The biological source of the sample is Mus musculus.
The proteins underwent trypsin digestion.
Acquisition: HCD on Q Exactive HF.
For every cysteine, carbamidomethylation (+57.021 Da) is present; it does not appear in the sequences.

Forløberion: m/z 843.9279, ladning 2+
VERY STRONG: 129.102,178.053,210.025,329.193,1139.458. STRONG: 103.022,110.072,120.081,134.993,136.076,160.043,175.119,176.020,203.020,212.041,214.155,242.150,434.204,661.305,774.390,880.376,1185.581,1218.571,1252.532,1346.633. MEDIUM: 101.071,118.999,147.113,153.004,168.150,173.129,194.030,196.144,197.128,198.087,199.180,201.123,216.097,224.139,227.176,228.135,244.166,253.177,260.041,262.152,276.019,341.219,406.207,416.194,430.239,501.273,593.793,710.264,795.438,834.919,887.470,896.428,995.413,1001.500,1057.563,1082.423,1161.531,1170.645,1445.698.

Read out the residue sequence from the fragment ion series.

The neutral mass of the precursor (m/z 843.9279, 2+) is 1685.841 Da.

The y series goes from the C-terminus, and its starting value is water plus a proton (19.018):
y1 175.119: +156.101 = R
y3 329.193: +154.074 = a gap consistent with G + P
y4 430.239: +101.046 = T
y5 501.273: +71.034 = A
y6 661.305: +160.032 = C(+57.02)
y7 774.390: +113.085 = L/I
y8 887.470: +113.080 = L/I
y9 1001.500: +114.030 = N
y10 1161.531: +160.031 = C(+57.02)
y11 1218.571: +57.040 = G
y12 1346.633: +128.062 = Q
y13 1445.698: +99.065 = V
From the last y ion up to MH+: 241.15 = a gap consistent with L/I + Q

Start at 1.007 (a proton) and follow the b series from the N-terminus:
b2 242.150: +241.143 = a gap consistent with L/I + Q
b3 341.219: +99.069 = V

These singly charged ions give only part of the sequence: (241.143 Da)VQGCNLLCAT(154.074 Da)R. Leu and Ile weigh the same, so both are written L.

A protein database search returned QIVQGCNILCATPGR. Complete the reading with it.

QI weighs 241.143, for the gap of 241.143.
PG weighs 154.074, for the gap of 154.074.
Peptide mass: 1685.834 Da (calculated).

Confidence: 99%
Fragment annotation:
101.071: a1
175.119: y1
214.155: a2
224.139: b2-H2O
242.150: b2
329.193: y3
341.219: b3
430.239: y4
501.273: y5
661.305: y6
774.390: y7
834.919: precursor-H2O++
887.470: y8
896.428: b8-NH3
1001.500: y9
1161.531: y10
1218.571: y11
1346.633: y12
1445.698: y13
Probable second peptide in the scan: GSAFAIGSDGLCCQSR (2+), giving b3 216.097, y2 262.152, b5 434.204, y7 880.376, y10 1139.458, y11 1252.532